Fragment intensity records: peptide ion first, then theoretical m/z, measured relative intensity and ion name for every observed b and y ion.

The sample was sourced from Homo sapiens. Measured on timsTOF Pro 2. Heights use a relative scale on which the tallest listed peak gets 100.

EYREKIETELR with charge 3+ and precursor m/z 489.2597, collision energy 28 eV
288.2030 5 y2
410.2216 27 b6++
417.2456 62 y3
449.2143 57 b3
474.7429 86 b7++
518.2933 51 y4
578.2569 36 b4
587.3329 44 y9++
646.3301 51 b10++
647.3359 39 y5
668.8646 97 y10++
706.3519 62 b5
760.4199 100 y6
819.4359 44 b6
948.4785 5 b7

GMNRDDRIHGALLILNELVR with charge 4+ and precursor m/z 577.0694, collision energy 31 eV
387.2714 45 y3
516.3140 69 y4
574.2402 53 b5
576.7700 64 b10++
630.3569 100 y5
668.8306 67 b12++
689.2672 36 b6
725.3726 84 b13++
743.4410 53 y6
781.9146 83 b14++
838.4567 38 b15++
856.5251 28 y7
895.4781 40 b16++

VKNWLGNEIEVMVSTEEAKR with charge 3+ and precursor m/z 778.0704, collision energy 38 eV
342.2136 29 b3
367.1956 21 y6++
374.2510 43 y3
410.7116 100 y7++
528.2929 99 b4
641.3770 20 b5
641.8431 69 b11++
707.3634 56 b12++
733.3839 52 y6
800.4136 39 b14++
820.4159 36 y7
846.4171 71 y15++
902.9591 38 y16++
919.4843 39 y8
941.4839 9 b8
995.9988 60 y17++
1050.5248 41 y9
1053.0203 53 y18++
1054.5680 48 b9
1183.6106 52 b10
1278.6359 34 y11
1282.6790 18 b11
1413.7195 37 b12

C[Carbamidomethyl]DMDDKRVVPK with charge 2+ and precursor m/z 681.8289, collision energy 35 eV
598.4035 85 y5
637.1592 96 b5
726.4985 97 y6
956.5524 100 y8
1119.4922 90 b9